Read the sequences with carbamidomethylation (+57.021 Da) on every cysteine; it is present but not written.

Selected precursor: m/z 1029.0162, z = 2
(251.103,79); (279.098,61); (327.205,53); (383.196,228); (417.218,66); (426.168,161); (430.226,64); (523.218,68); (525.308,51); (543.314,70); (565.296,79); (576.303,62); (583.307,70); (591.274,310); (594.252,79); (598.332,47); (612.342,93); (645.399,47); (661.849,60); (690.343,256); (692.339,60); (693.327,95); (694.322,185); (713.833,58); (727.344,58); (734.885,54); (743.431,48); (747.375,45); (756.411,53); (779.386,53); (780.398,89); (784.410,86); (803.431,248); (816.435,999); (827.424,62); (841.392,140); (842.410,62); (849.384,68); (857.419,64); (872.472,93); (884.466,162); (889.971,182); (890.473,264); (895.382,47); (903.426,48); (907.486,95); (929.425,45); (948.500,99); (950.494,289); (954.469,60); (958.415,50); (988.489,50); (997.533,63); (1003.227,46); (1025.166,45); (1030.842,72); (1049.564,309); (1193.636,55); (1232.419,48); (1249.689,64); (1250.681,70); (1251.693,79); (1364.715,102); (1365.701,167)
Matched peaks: 591.27: y(5), 690.34: y(6), 803.43: y(7), 950.49: y(8), 1049.56: y(9), 1249.69: y(11), 1364.72: y(12), 816.44: y(15)++, 889.97: y(16)++, 279.10: b(2), 426.17: b(3), 523.22: b(4), 594.25: b(5), 693.33: b(6), 895.38: b(8), 251.10: a(2), 383.20: internal-PAVD, 583.31: internal-PAVDSI, 890.47: y(16)++ isotope
Proposed sequence: DYFPAVDSIVFLVDSVDR
Confidence in the match: high
Modifications: none | Elemental formula: C95H141N21O30 | Intensity explained: 55% | Residues whose order the peaks leave open: D1-Y2, D14-R18

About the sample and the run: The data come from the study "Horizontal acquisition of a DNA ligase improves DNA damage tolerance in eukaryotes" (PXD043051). Source organism: Adineta vaga. Sample conditions: material: whole animal soluble protein extract. Protease for the digest: trypsin. Run on timsTOF Pro.